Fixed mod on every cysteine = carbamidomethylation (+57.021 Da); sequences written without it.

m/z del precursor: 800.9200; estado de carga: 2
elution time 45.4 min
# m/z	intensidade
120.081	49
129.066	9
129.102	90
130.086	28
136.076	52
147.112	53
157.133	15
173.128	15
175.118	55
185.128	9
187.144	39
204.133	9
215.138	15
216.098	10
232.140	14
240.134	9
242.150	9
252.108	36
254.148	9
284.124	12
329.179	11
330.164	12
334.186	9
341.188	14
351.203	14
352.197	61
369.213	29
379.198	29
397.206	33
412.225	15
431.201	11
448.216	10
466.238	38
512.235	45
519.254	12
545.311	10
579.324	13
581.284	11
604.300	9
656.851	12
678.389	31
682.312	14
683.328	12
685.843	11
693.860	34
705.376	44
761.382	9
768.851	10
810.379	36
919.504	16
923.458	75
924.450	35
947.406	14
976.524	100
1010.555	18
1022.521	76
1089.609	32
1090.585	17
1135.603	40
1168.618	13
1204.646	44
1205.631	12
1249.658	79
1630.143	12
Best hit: TLHNLVIQYASQ(+0.98)GR
Conf.: 99%
Alternative assignments: none found
Formula: C70H113N21O22; Cleavages seen: 11 of 13; Residues the ladder does not order: T1-L2, S11-Q12
Ion assignments: 136.08 Y immonium; 175.12 y1; 187.14 a2; 215.14 b2; 232.14 y2; 242.15 internal IQ; 252.11 internal HN; 334.19 b3-H2O; 352.20 b3; 448.22 y4; 466.24 b4; 519.25 y5; 579.32 b5; 678.39 b6; 682.31 y6; 693.86 y12^2; 810.38 y7; 923.46 y8; 1022.52 y9; 1135.60 y10; 1249.66 y11

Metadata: The biological source of the sample is Homo sapiens. Experimental condition: run type: fraction series; strain: HEK293; material: cells; dose: 1 mg peptide; fraction: 06. The sample was digested using trypsin. The peptide ions were fragmented by HCD.